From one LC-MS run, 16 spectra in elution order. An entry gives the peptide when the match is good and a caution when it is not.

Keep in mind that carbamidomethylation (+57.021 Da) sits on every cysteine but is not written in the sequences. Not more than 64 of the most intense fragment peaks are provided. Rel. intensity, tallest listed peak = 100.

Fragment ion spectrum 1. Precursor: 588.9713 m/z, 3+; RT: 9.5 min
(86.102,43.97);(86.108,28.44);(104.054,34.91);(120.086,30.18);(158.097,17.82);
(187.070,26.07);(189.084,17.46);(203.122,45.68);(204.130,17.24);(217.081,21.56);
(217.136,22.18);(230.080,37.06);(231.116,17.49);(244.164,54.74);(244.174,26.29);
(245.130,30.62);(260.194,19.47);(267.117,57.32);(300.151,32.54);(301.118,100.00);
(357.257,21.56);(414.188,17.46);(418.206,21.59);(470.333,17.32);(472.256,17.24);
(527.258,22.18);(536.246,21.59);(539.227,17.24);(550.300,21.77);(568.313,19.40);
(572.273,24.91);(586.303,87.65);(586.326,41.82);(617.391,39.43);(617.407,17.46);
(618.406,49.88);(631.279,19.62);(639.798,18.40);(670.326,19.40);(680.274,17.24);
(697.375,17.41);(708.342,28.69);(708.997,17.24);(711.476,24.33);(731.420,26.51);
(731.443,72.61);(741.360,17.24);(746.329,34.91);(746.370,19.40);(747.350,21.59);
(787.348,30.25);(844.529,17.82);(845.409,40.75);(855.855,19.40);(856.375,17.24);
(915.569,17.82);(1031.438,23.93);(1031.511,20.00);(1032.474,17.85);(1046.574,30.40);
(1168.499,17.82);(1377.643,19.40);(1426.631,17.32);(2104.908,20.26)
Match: NDAIGTFDSLNPFILK (confidence 98%)
Neutral mass: 1763.892 Da
Assigned peaks:
b3+: 301.118
y6+: 731.443
b2+: 230.080
y9+: 1046.574
b6+: 572.273
y2+: 260.194
y7+: 844.529
y5+: 617.407

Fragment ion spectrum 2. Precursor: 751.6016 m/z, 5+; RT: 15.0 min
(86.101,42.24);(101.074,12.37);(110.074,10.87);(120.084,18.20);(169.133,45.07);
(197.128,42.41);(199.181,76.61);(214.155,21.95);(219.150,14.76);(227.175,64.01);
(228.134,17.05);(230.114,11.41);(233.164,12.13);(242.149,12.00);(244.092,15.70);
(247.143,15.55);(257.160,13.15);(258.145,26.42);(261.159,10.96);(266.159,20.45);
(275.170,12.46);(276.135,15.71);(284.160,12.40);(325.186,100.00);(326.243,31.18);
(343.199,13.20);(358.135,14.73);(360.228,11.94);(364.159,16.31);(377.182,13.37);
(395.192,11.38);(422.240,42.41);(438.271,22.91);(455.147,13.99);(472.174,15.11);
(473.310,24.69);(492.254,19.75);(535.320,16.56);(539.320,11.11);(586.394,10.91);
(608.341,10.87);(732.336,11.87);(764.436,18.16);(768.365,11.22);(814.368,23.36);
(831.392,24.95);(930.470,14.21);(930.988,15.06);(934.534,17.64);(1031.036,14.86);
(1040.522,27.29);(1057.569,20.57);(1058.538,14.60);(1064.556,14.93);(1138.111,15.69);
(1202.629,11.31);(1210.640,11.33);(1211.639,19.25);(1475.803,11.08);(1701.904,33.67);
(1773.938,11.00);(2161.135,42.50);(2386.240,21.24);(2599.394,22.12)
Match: LIVFLNENNVPVQLTSISAPEHKFEGLTQIFQK (confidence 90%)
Neutral mass: 3752.972 Da
Assigned peaks:
PVQ internal: 325.186
a2+: 199.181
b2+: 227.175
y19+: 2161.135
y3+: 422.240
y14+: 1701.904
b3+: 326.243
b9-NH3+: 1040.522
y2-NH3+: 258.145
b4+: 473.310
PVQL internal: 438.271
b9+: 1057.569
PEHK internal: 492.254
F immonium: 120.084
y6+: 764.436
y8+: 934.534
y4+: 535.320
PEH internal: 364.159
NEN internal: 358.135
y16++: 930.470
QLT internal: 343.199
y2-H2O+: 257.160
y2+: 275.170
IVF internal: 360.228
y10+: 1210.640
PEHKFE internal: 768.365
PVQLT internal: 539.320
y12+: 1475.803
b5+: 586.394
H immonium: 110.074

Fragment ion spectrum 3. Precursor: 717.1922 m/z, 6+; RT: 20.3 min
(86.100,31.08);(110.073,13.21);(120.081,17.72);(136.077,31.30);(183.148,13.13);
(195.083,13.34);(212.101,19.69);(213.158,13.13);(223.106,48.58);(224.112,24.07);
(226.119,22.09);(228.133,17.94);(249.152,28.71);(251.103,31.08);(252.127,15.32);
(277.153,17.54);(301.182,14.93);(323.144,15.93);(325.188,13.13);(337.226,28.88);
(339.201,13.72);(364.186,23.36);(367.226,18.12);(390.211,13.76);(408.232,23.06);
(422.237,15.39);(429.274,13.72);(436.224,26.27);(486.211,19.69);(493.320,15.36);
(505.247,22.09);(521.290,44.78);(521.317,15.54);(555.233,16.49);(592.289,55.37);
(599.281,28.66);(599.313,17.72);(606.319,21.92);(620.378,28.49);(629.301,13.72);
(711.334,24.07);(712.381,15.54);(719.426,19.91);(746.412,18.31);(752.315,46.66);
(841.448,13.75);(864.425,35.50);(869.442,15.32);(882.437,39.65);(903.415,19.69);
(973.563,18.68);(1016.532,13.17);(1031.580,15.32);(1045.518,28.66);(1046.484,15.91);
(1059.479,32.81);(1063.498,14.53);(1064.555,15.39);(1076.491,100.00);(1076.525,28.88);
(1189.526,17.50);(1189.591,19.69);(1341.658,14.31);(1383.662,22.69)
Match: IGGHAYLSTYPGPIGVVVSPQLFGLNNYGHIPNLCSLCGR (confidence 90%)
Neutral mass: 4297.110 Da
Assigned peaks:
y9+: 1076.491
y5+: 592.289
y6+: 752.315
b9-H2O+: 882.437
y9-NH3+: 1059.479
Y immonium: 136.077
b10-H2O+: 1045.518
b5+: 436.224
YLS internal: 364.186
a5+: 408.232
y12+: 1383.662
y4+: 505.247
y10+: 1189.591
b3+: 228.133
F immonium: 120.081
GGHA internal: 323.144
y18++: 1046.484
b7+: 712.381
PGPIG internal: 422.237
PQL internal: 339.201
H immonium: 110.073
IPN internal: 325.188

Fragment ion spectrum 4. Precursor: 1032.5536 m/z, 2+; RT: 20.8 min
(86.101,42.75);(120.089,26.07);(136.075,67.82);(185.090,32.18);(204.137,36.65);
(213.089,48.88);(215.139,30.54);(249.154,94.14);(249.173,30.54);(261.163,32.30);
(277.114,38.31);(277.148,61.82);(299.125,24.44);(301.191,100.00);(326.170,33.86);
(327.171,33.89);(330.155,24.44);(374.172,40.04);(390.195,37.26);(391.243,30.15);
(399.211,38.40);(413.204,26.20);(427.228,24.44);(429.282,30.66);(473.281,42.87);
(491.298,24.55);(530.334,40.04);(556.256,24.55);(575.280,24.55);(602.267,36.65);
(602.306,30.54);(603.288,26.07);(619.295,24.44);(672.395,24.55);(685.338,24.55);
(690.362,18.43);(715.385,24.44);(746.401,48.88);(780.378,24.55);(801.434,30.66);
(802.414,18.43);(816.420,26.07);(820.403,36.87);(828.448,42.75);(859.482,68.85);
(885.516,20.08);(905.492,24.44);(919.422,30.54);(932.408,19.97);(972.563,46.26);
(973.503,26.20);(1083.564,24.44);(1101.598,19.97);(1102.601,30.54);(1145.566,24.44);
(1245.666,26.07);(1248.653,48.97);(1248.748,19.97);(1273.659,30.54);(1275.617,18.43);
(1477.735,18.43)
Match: YILTPDIFEILSETKPGK (confidence 90%)
Neutral mass: 2063.093 Da
Assigned peaks:
y3+: 301.191
y8+: 859.482
Y immonium: 136.075
y7+: 746.401
y9+: 972.563
b4-H2O+: 473.281
y5+: 530.334
y2+: 204.137
PDI internal: 326.170
y4+: 429.282
y12-H2O++: 672.395
y10+: 1101.598

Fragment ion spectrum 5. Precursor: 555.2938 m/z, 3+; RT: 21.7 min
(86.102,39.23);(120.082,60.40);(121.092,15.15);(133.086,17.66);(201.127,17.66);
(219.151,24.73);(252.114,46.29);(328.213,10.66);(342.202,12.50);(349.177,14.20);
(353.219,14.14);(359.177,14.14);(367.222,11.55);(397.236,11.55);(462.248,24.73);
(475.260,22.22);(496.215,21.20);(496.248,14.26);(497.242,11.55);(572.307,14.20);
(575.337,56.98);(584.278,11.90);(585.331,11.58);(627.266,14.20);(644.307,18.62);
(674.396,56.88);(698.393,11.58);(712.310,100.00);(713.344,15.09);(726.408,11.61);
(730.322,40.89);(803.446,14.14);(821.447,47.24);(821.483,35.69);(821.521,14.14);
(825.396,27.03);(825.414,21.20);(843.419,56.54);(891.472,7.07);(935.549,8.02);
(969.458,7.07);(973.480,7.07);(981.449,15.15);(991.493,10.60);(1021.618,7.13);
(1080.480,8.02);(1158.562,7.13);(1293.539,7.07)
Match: HNPFFSLFVLDLSK (confidence 90%)
Neutral mass: 1662.860 Da
Assigned peaks:
b6-H2O+: 712.310
F immonium: 120.082
y5+: 575.337
y6+: 674.396
b7+: 843.419
b2+: 252.114
b6+: 730.322
y7+: 821.483
b7-H2O+: 825.396
y4+: 462.248
LDL internal: 342.202
y12-NH3++: 698.393

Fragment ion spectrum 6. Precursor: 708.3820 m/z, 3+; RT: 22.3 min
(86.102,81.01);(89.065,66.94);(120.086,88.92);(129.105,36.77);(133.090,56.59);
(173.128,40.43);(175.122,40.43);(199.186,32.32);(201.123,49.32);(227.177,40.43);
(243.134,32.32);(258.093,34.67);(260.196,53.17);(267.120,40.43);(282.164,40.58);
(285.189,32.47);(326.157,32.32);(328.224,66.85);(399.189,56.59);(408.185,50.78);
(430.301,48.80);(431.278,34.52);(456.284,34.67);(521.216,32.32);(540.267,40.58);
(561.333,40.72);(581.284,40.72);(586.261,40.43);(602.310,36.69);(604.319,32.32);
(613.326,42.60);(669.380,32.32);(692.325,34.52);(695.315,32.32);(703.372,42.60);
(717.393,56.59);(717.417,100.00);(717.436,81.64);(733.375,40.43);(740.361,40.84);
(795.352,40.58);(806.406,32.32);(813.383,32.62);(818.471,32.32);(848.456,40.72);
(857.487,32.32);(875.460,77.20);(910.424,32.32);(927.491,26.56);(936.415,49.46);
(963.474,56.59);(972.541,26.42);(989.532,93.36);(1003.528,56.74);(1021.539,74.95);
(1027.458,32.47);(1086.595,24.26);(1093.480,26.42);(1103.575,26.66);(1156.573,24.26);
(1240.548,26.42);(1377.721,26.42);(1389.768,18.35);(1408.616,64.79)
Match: LLTPYFSAGALNGTGVMGLLK (confidence 90%)
Neutral mass: 2122.124 Da
Assigned peaks:
y10+: 989.532
y7+: 717.436
b8-H2O+: 875.460
b10+: 1021.539
b3+: 328.224
b10-H2O+: 1003.528
b6-H2O+: 717.393
y2+: 260.196
y4+: 430.301
y5+: 561.333
b2+: 227.177
y8+: 818.471
y9-H2O+: 857.487

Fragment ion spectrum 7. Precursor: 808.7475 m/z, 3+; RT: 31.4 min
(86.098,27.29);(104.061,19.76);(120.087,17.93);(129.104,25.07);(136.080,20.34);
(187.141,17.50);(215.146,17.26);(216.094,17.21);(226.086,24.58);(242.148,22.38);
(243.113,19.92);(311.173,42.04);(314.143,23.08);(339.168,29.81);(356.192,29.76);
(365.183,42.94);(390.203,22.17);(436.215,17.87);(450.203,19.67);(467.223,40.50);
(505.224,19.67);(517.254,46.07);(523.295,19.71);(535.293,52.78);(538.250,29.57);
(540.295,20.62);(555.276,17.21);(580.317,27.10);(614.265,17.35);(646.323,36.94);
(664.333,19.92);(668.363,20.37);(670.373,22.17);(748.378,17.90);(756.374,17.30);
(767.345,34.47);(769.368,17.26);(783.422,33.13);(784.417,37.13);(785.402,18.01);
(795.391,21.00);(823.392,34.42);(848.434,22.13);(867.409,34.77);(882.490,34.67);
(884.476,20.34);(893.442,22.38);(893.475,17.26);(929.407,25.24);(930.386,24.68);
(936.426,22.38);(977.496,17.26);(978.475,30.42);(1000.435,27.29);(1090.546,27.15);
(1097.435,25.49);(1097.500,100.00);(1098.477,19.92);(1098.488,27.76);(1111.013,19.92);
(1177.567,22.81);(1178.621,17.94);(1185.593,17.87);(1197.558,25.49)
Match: [-17.0265]-QNIQLNQALIQSLENAQGLM[+15.9949]AK (confidence 90%)
Neutral mass: 2423.221 Da
Assigned peaks:
y5+: 535.293
y3+: 365.183
a3+: 311.173
b4+: 467.223
y6-NH3+: 646.323
b3+: 339.168
NIQ internal: 356.192
L/I immonium: 86.098
y10+: 1090.546
b5+: 580.317
b2+: 226.086
y11+: 1177.567
b8+: 893.442
y8+: 848.434
b4-NH3+: 450.203

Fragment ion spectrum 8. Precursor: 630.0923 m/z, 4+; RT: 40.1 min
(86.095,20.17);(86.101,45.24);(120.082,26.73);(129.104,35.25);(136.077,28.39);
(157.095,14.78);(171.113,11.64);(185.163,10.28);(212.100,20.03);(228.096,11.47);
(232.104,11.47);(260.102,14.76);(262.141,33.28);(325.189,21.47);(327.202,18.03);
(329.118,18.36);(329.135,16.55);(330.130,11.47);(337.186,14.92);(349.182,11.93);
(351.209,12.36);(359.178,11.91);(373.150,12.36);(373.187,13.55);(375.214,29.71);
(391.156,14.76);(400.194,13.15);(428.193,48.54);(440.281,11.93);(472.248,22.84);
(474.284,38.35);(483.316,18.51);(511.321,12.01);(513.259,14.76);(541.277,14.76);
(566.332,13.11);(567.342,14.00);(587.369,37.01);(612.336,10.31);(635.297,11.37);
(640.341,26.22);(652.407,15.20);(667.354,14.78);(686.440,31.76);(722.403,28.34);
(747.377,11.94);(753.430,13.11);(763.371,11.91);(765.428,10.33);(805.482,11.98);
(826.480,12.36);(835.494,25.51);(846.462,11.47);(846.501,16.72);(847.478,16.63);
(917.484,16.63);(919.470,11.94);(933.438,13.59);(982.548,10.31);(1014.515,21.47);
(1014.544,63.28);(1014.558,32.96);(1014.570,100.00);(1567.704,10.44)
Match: GVIGLAPNLFYGTSIPACVIVLDK (confidence 90%)
Neutral mass: 2516.340 Da
Assigned peaks:
y9+: 1014.570
PACV internal: 428.193
y4+: 474.284
y5+: 587.369
a2+: 129.104
y2+: 262.141
y6+: 686.440
y3+: 375.214
Y immonium: 136.077
b8+: 722.403
F immonium: 120.082
PACVIV internal: 640.341
b9+: 835.494
PNLF internal: 472.248
L/I immonium: 86.095
b4+: 327.202
y8+: 917.484
b2+: 157.095
PACVI internal: 541.277
CVI internal: 373.187
b6+: 511.321
b5+: 440.281
y7+: 846.462
b10+: 982.548

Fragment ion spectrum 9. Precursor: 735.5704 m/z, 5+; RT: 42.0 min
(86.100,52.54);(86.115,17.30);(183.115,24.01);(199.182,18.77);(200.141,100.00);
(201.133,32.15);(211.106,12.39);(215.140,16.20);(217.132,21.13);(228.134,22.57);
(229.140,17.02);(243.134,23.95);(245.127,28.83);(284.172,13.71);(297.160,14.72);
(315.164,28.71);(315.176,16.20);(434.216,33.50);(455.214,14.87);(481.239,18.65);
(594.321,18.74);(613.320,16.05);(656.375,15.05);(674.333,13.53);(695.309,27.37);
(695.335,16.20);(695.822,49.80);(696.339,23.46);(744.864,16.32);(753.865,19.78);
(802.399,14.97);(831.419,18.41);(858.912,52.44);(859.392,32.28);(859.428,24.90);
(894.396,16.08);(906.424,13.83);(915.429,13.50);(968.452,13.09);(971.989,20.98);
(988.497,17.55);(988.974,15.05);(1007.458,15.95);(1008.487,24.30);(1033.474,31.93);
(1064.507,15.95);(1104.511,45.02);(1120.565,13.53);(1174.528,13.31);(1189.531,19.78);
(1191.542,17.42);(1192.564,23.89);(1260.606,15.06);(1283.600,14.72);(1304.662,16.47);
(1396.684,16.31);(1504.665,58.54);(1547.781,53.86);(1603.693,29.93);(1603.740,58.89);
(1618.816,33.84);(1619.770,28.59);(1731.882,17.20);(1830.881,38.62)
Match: ELAQGITSNHPEVELIILLVDERPEEVTDMQR (confidence 90%)
Neutral mass: 3672.816 Da
Assigned peaks:
y13+: 1603.740
y12+: 1504.665
y14++: 858.912
y9+: 1104.511
b15+: 1618.816
y3+: 434.216
b2+: 243.134
y16++: 971.989
b6-H2O+: 594.321
b5-H2O+: 481.239
b16+: 1731.882
b14-NH3++: 744.864
a2+: 215.140
y11++: 695.335
y8+: 1007.458
y10+: 1260.606
PEVE internal: 455.214

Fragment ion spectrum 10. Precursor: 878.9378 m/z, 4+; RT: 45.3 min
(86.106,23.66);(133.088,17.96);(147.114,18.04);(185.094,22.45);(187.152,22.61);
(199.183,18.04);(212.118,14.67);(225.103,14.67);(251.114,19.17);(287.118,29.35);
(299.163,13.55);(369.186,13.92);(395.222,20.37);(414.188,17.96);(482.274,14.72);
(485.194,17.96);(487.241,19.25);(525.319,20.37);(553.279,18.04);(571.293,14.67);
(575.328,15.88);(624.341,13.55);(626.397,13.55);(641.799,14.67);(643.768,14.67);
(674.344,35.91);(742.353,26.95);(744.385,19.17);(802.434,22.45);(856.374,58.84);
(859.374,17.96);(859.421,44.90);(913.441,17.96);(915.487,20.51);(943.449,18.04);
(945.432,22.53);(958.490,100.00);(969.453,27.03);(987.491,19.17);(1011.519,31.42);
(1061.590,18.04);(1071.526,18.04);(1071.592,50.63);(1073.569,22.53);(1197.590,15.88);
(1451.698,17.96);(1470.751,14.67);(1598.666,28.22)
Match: YDALLEKQGSHIDISQMGIDNLIVDEAHLFK (confidence 45%); or YDAILEKQGSHIDISQMGIDNLIVDEAHLFK (confidence 15%); or anything else (confidence 40%)
I/L variants: identical fragment masses.
Neutral mass: 3511.722 Da
Assigned peaks, taking the likeliest candidate:
y8+: 958.490
y9+: 1071.592
y7+: 859.421
y1+: 147.114
b10++: 553.279
b13+: 1470.751

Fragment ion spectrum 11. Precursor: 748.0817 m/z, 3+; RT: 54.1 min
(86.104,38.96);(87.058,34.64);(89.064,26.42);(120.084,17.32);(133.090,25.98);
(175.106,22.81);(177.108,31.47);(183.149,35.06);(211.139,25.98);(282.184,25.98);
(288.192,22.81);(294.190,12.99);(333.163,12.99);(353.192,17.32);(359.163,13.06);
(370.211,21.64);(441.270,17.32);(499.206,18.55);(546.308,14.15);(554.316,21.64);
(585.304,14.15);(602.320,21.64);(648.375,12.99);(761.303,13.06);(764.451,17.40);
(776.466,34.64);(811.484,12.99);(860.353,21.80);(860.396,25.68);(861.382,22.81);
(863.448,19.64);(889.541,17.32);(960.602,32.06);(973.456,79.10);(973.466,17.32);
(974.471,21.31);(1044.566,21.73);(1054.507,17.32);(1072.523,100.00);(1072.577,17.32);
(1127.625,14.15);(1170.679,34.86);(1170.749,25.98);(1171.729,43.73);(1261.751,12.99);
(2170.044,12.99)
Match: WSERDSVLVPLALQQILFK (confidence 90%)
Neutral mass: 2241.223 Da
Assigned peaks:
b9+: 1072.523
y6+: 776.466
y8+: 960.602
b7+: 860.396
LQQ internal: 370.211
b8+ isotope: 974.471
y7+: 889.541
b8+: 973.466
b10++: 585.304

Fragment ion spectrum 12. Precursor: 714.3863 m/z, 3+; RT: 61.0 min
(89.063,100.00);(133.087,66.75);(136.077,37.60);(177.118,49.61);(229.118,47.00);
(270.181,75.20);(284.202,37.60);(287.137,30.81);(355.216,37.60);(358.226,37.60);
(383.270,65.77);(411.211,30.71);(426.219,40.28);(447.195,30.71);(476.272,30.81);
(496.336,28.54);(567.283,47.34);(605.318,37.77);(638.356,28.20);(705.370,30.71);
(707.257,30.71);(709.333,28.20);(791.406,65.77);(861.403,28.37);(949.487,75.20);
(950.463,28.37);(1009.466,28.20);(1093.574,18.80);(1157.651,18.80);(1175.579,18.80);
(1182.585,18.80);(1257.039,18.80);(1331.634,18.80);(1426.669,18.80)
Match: GVLLLIDSPGGAVSASVELSEK (confidence 90%)
Neutral mass: 2140.137 Da
Assigned peaks:
b3+: 270.181
y9+: 949.487
b4+: 383.270
y7+: 791.406
y5+: 605.318
y4+: 476.272

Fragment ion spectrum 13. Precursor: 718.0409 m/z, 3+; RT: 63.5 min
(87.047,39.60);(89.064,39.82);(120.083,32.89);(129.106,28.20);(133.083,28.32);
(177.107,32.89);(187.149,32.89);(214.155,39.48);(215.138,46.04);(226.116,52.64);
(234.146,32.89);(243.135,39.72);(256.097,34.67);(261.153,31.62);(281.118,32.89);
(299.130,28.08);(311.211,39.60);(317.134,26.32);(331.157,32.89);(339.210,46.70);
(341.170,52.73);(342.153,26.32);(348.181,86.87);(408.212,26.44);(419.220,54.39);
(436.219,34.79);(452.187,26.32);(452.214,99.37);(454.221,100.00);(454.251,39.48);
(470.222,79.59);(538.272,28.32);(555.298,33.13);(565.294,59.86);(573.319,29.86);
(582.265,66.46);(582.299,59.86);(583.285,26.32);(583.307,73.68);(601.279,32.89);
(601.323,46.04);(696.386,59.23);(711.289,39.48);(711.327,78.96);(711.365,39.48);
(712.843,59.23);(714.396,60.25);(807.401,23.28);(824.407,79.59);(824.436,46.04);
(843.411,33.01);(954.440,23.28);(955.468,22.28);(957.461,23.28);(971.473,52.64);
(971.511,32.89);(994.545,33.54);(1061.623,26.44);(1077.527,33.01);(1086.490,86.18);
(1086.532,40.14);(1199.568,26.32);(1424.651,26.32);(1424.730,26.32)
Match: EGSLTLVPGVLDFLEYANSK (confidence 90%)
Neutral mass: 2151.101 Da
Assigned peaks:
y3+: 348.181
y9+: 1086.490
b5-H2O+: 470.222
y7+: 824.407
y6+: 711.327
b6-H2O+: 583.307
y5+: 582.299
y4+: 419.220
y8+: 971.473
b6+: 601.323
y15-NH3++: 824.436
b3-H2O+: 256.097
F immonium: 120.083
y2+: 234.146
y3-NH3+: 331.157
a6+: 573.319
y10+: 1199.568
y7-NH3+: 807.401
y8-NH3+: 954.440

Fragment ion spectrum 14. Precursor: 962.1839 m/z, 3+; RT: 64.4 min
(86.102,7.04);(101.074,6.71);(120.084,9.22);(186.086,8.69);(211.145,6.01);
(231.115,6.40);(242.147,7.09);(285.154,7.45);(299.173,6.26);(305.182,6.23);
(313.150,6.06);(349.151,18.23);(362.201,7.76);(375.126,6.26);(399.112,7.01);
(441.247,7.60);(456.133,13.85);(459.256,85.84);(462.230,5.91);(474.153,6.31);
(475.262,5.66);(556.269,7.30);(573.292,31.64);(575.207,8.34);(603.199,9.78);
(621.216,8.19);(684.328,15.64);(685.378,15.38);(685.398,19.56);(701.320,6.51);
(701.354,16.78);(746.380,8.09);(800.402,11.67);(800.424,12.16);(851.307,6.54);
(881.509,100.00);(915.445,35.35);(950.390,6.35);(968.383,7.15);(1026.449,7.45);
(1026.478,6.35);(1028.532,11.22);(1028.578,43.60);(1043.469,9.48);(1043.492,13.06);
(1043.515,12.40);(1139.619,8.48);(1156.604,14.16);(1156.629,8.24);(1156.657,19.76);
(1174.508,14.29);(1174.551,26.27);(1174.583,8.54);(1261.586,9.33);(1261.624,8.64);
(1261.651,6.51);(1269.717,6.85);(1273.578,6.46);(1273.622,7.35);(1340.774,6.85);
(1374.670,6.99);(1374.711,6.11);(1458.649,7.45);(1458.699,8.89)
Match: GSIGSMGKPIEGFLVAAIQFPVPIVNSR (confidence 90%)
Neutral mass: 2883.530 Da
Assigned peaks:
y8+: 881.509
y9+: 1028.578
y10+: 1156.657
y6+: 685.398
F immonium: 120.084
b13+: 1261.624
y10-NH3+: 1139.619
FPVP internal: 441.247
y11+: 1269.717
y12+: 1340.774
b8-NH3+: 701.320
b14+: 1374.711
y4+: 475.262

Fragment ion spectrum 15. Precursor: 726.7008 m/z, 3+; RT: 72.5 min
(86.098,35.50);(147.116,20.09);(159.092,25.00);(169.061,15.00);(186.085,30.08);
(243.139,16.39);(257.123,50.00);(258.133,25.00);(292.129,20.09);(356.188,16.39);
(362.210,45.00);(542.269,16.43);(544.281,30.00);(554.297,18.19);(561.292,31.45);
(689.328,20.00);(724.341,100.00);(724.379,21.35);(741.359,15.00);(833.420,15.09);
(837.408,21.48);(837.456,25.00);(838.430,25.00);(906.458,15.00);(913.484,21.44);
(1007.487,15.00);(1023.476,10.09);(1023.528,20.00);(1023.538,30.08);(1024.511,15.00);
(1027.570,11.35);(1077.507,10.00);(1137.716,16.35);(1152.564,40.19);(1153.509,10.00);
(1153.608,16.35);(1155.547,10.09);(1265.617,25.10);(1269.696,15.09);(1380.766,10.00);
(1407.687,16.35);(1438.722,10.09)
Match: ANALVDSEIIEWLYQASQK (confidence 90%)
Neutral mass: 2177.081 Da
Assigned peaks:
b3+: 257.123
y3+: 362.210
y9+: 1152.564
L/I immonium: 86.098
y5+: 561.292
b2+: 186.085
y5-NH3+: 544.281
W immonium: 159.092
y7+: 837.456
y8+: 1023.528
b2-NH3+: 169.061

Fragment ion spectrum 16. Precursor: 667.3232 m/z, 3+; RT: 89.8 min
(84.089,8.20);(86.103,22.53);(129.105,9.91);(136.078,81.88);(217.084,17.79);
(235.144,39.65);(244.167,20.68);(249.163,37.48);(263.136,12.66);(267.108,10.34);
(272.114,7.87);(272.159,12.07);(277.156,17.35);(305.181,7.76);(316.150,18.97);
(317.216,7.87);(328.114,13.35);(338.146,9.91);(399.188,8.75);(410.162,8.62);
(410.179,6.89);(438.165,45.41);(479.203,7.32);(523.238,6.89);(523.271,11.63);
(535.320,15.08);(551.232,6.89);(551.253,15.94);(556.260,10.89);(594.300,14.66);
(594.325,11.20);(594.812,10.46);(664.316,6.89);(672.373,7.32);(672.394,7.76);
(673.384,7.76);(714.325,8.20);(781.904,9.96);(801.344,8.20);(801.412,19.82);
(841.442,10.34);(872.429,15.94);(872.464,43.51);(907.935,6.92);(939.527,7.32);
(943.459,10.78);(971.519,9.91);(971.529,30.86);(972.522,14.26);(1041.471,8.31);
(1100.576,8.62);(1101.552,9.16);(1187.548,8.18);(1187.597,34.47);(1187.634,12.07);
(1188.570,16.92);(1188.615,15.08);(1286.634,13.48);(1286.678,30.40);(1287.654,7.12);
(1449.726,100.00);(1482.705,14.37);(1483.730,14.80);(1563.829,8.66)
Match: [-17.0265]-QYYIYVSEVAEHFAGLK (confidence 99%)
Neutral mass: 1998.948 Da
Assigned peaks:
y13+: 1449.726
Y immonium: 136.078
b3+: 438.165
y8+: 872.464
YV-CO internal: 235.144
y11+: 1187.597
y9+: 971.529
y12+: 1286.678
y7+: 801.412
VSE internal: 316.150
b4+: 551.253
y5+: 535.320
y11++: 594.300
YV internal: 263.136
EH internal: 267.108
y14++: 781.904
AEH internal: 338.146
y10+: 1100.576
b5+: 714.325
y3+: 317.216
y6+: 672.373
a3+: 410.179

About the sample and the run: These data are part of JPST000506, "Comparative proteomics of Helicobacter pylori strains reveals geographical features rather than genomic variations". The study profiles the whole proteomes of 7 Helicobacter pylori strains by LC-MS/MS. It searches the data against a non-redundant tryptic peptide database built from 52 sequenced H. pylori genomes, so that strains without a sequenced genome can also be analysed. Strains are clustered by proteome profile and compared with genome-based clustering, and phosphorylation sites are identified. Sample details: organism: Helicobacter pylori. Protease: trypsin.